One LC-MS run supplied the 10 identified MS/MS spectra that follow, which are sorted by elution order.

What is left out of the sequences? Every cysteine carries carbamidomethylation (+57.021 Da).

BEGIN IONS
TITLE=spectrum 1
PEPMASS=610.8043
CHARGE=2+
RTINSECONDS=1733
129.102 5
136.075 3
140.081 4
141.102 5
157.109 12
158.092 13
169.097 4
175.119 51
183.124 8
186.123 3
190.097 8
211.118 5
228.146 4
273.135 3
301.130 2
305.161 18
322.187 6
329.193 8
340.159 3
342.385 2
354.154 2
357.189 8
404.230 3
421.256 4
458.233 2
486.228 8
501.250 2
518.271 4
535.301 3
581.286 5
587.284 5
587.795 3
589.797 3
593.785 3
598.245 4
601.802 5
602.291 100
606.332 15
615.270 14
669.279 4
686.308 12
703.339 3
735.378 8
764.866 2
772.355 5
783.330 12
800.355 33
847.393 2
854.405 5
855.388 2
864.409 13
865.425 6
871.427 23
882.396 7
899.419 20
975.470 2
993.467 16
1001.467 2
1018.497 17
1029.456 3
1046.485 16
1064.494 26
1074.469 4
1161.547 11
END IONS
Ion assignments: 175.119 [y1 +R] | 322.187 [y2 +F] | 421.256 [y3 +V] | 535.301 [y4 +N] | 606.332 [y5 +A] | 735.378 [y6 +E] | 864.409 [y7 +E] | 993.467 [y8 +E] | 1064.494 [y9 +A] | 228.146 [b2 +RA] | 357.189 [b3 +E] | 486.228 [b4 +E] | 615.270 [b5 +E] | 686.308 [b6 +A] | 800.355 [b7 +N] | 899.419 [b8 +V] | 1046.485 [b9 +F] | 157.109 [y1-H2O] | 158.092 [y1-NH3] | 305.161 [y2-NH3] | 404.230 [y3-NH3] | 518.271 [y4-NH3] | 847.393 [y7-NH3] | 975.470 [y8-H2O] | 211.118 [b2-NH3] | 340.159 [b3-NH3] | 598.245 [b5-NH3] | 669.279 [b6-NH3] | 783.330 [b7-NH3] | 882.396 [b8-NH3] | 1029.456 [b9-NH3] | 329.193 [a3] | 458.233 [a4] | 772.355 [a7] | 871.427 [a8] | 1018.497 [a9] | 601.802 [precursor-H2O 2+] | 602.291 [precursor-NH3 2+]
Candidate: RAEEEANVFR
Probability: 0.99
Close rivals: none close

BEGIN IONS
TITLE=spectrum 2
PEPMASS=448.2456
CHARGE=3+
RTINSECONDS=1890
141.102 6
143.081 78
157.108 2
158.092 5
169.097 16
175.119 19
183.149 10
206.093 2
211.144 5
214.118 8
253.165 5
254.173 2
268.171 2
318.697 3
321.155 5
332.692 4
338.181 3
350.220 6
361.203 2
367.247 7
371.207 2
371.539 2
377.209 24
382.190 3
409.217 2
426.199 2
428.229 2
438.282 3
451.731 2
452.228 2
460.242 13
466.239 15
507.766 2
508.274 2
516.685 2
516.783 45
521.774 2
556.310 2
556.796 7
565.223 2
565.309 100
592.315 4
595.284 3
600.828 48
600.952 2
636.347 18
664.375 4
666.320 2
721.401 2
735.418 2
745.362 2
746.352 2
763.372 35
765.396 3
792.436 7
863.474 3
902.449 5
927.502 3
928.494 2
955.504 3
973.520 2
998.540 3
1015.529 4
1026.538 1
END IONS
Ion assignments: 175.119 [y1 +R] | 338.181 [y2 +Y] | 409.217 [y3 +A] | 466.239 [y4 +G] | 595.284 [y5 +E] | 666.320 [y6 +A] | 763.372 [y7 +P] | 382.190 [y7 2+] | 460.242 [y8 2+ +R] | 516.783 [y9 2+ +L] | 565.309 [y10 2+ +P] | 377.209 [y10 3+] | 600.828 [y11 2+ +A] | 636.347 [y12 2+ +A] | 143.081 [b2 +AA] | 214.118 [b3 +A] | 157.108 [y1-H2O] | 158.092 [y1-NH3] | 321.155 [y2-NH3] | 745.362 [y7-H2O] | 746.352 [y7-NH3] | 902.449 [y8-NH3] | 451.731 [y8-NH3 2+] | 1015.529 [y9-NH3] | 508.274 [y9-NH3 2+] | 556.796 [y10-NH3 2+] | 592.315 [y11-NH3 2+] | 141.102 [internal AP-CO] | 169.097 [internal AP] | 183.149 [internal PL-CO] | 211.144 [internal PL] | 367.247 [internal PLR] | 426.199 [internal PAEGA] | 438.282 [internal APLR] | 664.375 [internal PLRPAE]
Candidate: AAAPLRPAEGAYR
Probability: 0.99
Close rivals: none close

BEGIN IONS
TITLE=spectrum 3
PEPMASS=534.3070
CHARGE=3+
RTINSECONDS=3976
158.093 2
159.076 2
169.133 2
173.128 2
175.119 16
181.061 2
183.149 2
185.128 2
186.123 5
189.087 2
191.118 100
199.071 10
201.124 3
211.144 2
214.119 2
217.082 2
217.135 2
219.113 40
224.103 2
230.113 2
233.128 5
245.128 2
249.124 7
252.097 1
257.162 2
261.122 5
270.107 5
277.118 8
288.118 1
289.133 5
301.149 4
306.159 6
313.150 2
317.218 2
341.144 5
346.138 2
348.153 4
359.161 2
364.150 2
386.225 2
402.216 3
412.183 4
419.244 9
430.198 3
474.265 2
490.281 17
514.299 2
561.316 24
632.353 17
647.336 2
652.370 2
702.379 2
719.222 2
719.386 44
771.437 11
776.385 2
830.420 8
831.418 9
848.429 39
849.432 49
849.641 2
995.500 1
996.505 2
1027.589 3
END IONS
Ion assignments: 175.119 [y1 +R] | 474.265 [y4 +EVA] | 771.437 [y7 +PIS] | 386.225 [y7 2+] | 1027.589 [y10 +AGK] | 514.299 [y10 2+] | 652.370 [y12 2+ +YI] | 201.124 [b2 +IS] | 702.379 [b7] | 158.093 [y1-NH3] | 173.128 [a2]
Candidate: ISPYIAGKPISEVAR
Probability: 0.90
Close rivals: none close
Probable co-eluting peptide: AFESAAALMR, 2+, precursor 533.77. Ions: 219.113 [b2] | 306.159 [y2] | 348.153 [b3] | 419.244 [y3] | 490.281 [y4] | 561.316 [y5] | 632.353 [y6] | 719.386 [y7] | 848.429 [y8] | 995.500 [y9]

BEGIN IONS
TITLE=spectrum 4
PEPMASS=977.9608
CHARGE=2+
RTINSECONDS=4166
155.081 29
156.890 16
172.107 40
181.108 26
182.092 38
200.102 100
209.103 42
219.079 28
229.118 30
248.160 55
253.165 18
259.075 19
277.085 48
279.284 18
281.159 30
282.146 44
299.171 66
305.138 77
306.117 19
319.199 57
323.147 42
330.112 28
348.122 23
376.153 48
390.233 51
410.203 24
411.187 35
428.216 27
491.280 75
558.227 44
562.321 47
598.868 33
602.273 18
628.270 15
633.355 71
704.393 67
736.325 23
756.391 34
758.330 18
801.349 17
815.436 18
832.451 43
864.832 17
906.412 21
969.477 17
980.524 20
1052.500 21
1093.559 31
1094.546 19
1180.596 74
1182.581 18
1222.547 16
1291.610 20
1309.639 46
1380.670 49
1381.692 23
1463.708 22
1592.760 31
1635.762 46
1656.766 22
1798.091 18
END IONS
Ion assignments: 248.160 [y2 +TK] | 319.199 [y3 +A] | 390.233 [y4 +A] | 491.280 [y5 +T] | 562.321 [y6 +A] | 633.355 [y7 +A] | 704.393 [y8 +A] | 832.451 [y9 +Q] | 1093.559 [y11 +NF] | 1180.596 [y12 +S] | 1309.639 [y13 +E] | 1380.670 [y14 +A] | 1656.766 [y16 +EM(ox)] | 200.102 [b2 +QA] | 299.171 [b3 +V] | 428.216 [b4 +E] | 815.436 [y9-NH3] | 1291.610 [y13-H2O] | 1463.708 [y15-CH4SO] | 1592.760 [y16-CH4SO] | 182.092 [b2-H2O] | 281.159 [b3-H2O] | 282.146 [b3-NH3] | 410.203 [b4-H2O] | 411.187 [b4-NH3] | 558.227 [b5-NH3] | 628.270 [b6-H2O] | 172.107 [a2] | 219.079 [internal M(ox)A] | 229.118 [internal VE] | 259.075 [internal EM(ox)-H2O] | 277.085 [internal EM(ox)] | 330.112 [internal EM(ox)A-H2O] | 348.122 [internal EM(ox)A] | 376.153 [internal VEM(ox)]
Candidate: QAVEM(ox)AESNFQAAATAATK
Probability: 0.99
Close rivals: none close

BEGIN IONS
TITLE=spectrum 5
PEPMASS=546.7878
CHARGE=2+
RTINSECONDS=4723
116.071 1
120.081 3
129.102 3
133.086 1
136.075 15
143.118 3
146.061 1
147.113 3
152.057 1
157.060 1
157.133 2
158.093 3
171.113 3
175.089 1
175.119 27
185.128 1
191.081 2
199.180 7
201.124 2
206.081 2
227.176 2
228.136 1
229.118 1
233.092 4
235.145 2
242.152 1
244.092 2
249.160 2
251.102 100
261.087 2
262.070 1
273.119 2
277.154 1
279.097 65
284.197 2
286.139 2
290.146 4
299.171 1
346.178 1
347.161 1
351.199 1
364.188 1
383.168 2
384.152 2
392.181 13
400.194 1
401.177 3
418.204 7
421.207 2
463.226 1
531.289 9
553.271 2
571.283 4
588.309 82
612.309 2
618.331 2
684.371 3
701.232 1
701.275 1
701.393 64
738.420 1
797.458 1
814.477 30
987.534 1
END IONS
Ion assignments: 175.119 [y1 +R] | 290.146 [y2 +D] | 418.204 [y3 +Q] | 531.289 [y4 +L] | 588.309 [y5 +G] | 701.393 [y6 +L] | 351.199 [y6 2+] | 814.477 [y7 +L] | 279.097 [b2 +DY] | 392.181 [b3 +L] | 158.093 [y1-NH3] | 273.119 [y2-NH3] | 400.194 [y3-H2O] | 401.177 [y3-NH3] | 571.283 [y5-NH3] | 684.371 [y6-NH3] | 797.458 [y7-NH3] | 261.087 [b2-H2O] | 251.102 [a2] | 364.188 [a3] | 143.118 [internal LG-CO] | 171.113 [internal LG] | 199.180 [internal LL-CO] | 227.176 [internal LL] | 244.092 [internal QD] | 249.160 [internal YL-CO] | 277.154 [internal YL] | 284.197 [internal LLG] | 299.171 [internal GLQ] | 136.075 [imm(Y)]
Candidate: DYLLGLQDR
Probability: 0.99
Close rivals: none close

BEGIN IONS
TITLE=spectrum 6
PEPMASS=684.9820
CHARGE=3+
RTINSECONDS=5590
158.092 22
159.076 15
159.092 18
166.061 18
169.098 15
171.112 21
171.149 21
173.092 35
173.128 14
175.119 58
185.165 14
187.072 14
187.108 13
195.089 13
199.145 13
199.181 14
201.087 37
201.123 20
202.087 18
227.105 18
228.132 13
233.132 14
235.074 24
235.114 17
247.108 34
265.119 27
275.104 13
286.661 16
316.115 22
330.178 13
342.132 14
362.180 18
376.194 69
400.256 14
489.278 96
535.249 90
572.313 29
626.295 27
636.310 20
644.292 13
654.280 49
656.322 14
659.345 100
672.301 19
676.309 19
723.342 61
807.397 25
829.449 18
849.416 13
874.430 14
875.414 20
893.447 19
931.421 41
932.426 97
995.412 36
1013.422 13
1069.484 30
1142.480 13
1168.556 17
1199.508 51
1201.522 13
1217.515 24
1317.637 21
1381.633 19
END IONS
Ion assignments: 175.119 [y1 +R] | 376.194 [y3 +SN] | 489.278 [y4 +I] | 636.310 [y5 +M(ox)] | 723.342 [y6 +S] | 362.180 [y6 2+] | 893.447 [y8 +GL] | 1381.633 [y12] | 535.249 [b4] | 672.301 [b5 +H] | 1013.422 [b8 +PED] | 1217.515 [b10 +FG] | 158.092 [y1-NH3] | 572.313 [y5-CH4SO] | 659.345 [y6-CH4SO] | 330.178 [y6-CH4SO 2+] | 829.449 [y8-CH4SO] | 1317.637 [y12-CH4SO] | 807.397 [y14-H2O 2+] | 275.104 [b2-H2O] | 654.280 [b5-H2O] | 995.412 [b8-H2O] | 1142.480 [b9-H2O] | 1199.508 [b10-H2O] | 265.119 [a2] | 171.112 [internal GL] | 173.128 [internal LS-CO] | 201.123 [internal LS] | 227.105 [internal PE] | 235.074 [internal SM(ox)] | 342.132 [internal PED]
Candidate: EYEIHPEDFGLSM(ox)ISNR
Probability: 0.99
Close rivals: none close

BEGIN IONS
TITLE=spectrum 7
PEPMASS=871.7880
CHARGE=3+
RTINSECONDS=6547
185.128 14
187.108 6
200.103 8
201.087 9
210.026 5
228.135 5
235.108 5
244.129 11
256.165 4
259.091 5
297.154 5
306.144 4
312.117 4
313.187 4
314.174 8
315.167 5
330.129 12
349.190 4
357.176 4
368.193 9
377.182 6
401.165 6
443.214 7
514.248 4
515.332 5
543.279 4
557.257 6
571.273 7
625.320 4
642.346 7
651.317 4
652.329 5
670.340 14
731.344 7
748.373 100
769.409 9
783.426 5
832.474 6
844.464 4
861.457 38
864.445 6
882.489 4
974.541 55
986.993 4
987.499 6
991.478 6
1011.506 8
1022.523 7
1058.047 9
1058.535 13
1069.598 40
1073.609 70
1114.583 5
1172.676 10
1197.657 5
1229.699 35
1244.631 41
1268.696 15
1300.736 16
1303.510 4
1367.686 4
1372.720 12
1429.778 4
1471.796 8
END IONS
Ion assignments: 832.474 [y7] | 1244.631 [y11] | 1372.720 [y12 +K] | 1471.796 [y13 +V] | 986.993 [y18 2+] | 1022.523 [y19 2+ +A] | 1058.047 [y20 2+ +A] | 1114.583 [y21 2+ +L] | 187.108 [b2 +SV] | 244.129 [b3 +G] | 315.167 [b4 +A] | 769.409 [b17 2+] | 1058.535 [y9-H2O] | 297.154 [b4-H2O] | 368.193 [b5-H2O] | 987.499 [y18 2+ iso1]
Candidate: SVGAALAAGNACVVKPAEDACLSLLR
Probability: 0.90
Close rivals: none close

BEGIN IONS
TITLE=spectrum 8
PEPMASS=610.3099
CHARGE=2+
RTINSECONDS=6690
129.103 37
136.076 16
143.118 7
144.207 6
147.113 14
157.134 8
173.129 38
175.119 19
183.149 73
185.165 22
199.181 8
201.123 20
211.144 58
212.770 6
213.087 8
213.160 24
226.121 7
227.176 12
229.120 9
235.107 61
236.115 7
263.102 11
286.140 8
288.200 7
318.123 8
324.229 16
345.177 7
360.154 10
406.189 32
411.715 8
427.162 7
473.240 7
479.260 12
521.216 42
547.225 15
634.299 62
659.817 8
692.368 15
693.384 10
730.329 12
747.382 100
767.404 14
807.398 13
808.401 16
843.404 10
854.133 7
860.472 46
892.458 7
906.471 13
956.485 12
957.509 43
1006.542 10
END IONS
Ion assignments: 175.119 [y1 +R] | 406.189 [y3 +AC] | 521.216 [y4 +D] | 634.299 [y5 +I] | 747.382 [y6 +L] | 860.472 [y7 +L] | 957.509 [y8 +P] | 479.260 [y8 2+] | 263.102 [b2 +DF] | 360.154 [b3 +P] | 473.240 [b4 +L] | 318.123 [y2-NH3] | 235.107 [a2] | 183.149 [internal PL-CO] | 199.181 [internal LL-CO] | 201.123 [internal ID-CO] | 211.144 [internal PL] | 227.176 [internal LL] | 229.120 [internal ID] | 324.229 [internal PLL]
Candidate: DFPLLIDACR
Probability: 0.99
Close rivals: none close

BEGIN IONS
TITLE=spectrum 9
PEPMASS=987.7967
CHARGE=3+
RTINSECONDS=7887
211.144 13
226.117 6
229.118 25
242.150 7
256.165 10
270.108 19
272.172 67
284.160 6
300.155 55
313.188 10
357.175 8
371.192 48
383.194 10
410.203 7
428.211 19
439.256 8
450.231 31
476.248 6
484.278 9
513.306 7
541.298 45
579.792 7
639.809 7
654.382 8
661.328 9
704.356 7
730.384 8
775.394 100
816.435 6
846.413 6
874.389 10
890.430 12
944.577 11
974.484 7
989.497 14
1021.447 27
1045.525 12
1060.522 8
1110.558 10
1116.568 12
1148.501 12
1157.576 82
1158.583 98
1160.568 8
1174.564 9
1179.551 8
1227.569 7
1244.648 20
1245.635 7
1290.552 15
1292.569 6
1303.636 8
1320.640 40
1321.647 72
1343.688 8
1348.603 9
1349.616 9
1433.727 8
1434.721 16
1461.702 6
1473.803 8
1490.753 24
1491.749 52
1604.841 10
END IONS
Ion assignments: 272.172 [y2 +PR] | 1148.501 [y9] | 1461.702 [y12 +LSL] | 1021.447 [b8] | 1290.552 [b11 +PGD]
Candidate: M(ox)FEHIEAFPGDPILSLNEDFQQDPR
Probability: 0.90
Close rivals: none close
Probable co-eluting peptide: DIAALGIYPAVDPLDSTSR, 2+, precursor 987.51. Ions: 229.118 [b2] | 300.155 [b3] | 371.192 [b4] | 450.231 [y4] | 484.278 [b5] | 541.298 [b6] | 654.382 [b7] | 775.394 [y7] | 890.430 [y8] | 989.497 [y9] | 1157.576 [y11] | 1320.640 [y12] | 1433.727 [y13] | 1490.753 [y14]

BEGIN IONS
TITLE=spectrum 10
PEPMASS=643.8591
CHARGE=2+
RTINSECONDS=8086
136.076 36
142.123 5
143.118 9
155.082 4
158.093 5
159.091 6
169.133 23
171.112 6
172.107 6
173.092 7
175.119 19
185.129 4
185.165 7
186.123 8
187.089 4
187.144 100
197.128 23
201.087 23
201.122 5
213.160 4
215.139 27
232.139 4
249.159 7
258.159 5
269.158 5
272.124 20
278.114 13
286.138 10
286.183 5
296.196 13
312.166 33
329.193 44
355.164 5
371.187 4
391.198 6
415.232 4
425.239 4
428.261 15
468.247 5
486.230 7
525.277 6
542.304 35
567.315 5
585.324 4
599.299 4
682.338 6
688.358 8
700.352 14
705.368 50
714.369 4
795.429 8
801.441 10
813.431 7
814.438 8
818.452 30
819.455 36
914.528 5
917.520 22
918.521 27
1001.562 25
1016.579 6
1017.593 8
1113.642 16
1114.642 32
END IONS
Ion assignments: 175.119 [y1 +R] | 232.139 [y2 +G] | 688.358 [y6] | 801.441 [y7 +L] | 914.528 [y8 +L] | 1001.562 [y9 +S] | 158.093 [y1-NH3] | 585.324 [y10-H2O 2+] | 258.159 [a2] | 159.091 [imm(W)]
Candidate: VWSLLEEVVGR
Probability: 0.90
Close rivals: none close
Probable co-eluting peptide: TIAEAVDLPVVLYNVPGR, 3+, precursor 642.69. Ions: 215.139 [b2] | 329.193 [y3] | 428.261 [y4] | 542.304 [y5] | 700.352 [b7] | 705.368 [y6] | 813.431 [b8] | 818.452 [y7] | 917.520 [y8] | 1016.579 [y9] | 1113.642 [y10]

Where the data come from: The biological source of the sample is Cupriavidus metallidurans CH34. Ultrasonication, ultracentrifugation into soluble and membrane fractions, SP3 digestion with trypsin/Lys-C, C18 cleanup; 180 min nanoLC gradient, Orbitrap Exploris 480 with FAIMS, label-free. Sample details: medium: Tris-buffered mineral salt medium with sodium gluconate. Enzyme used for proteolysis: trypsin. The mass spectrometer used was Orbitrap Exploris 480, with HCD as the fragmentation method.